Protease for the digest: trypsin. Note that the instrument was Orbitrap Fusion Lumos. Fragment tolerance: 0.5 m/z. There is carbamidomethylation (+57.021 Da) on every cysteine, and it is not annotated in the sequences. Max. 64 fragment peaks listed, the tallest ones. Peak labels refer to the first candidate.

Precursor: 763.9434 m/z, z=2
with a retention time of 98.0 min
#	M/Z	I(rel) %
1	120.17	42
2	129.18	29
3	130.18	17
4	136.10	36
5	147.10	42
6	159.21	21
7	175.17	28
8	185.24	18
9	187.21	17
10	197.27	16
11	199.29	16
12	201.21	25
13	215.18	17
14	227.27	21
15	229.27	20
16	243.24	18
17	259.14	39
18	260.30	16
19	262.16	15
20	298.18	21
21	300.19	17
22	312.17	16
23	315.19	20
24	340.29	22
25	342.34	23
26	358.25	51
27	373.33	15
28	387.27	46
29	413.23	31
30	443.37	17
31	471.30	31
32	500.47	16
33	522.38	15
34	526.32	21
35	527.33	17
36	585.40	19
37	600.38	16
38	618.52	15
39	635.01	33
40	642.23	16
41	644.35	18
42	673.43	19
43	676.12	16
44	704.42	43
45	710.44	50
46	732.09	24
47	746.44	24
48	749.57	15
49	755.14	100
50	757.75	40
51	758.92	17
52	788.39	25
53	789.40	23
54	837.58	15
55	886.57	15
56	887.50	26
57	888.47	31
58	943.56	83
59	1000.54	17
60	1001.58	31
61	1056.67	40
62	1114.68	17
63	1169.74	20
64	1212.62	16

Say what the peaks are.
129.18 → y1-18
147.10 → y1
243.24 → y2-17
259.14 → b2
340.29 → b3-18
358.25 → b3
373.33 → y3
443.37 → a4
471.30 → b4
585.40 → y10^2
635.01 → y11^2
644.35 → y5
755.14 → precursor-18^2
886.57 → y7
943.56 → y8
1056.67 → y9
1169.74 → y10

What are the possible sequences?
EEVLLGEIRDLLK (confidence 0.99)